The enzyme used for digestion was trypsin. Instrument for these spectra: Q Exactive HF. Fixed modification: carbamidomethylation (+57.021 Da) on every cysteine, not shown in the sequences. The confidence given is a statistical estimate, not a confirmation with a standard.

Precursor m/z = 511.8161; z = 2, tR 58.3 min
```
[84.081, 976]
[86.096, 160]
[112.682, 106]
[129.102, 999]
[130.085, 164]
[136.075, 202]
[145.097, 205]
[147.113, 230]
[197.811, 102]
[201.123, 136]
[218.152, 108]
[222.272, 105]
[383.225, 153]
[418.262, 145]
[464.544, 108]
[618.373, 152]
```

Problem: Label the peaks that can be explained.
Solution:
- imm K-17, 84.08
- imm L/I, 86.10
- y_1-18, 129.10
- y_1-17, 130.09
- imm Y, 136.08
- y_1, 147.11
- y_2-17, 201.12
- y_2, 218.15
- y_4, 418.26
- y_6, 618.37

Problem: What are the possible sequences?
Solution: KYLSLSLAK, 99%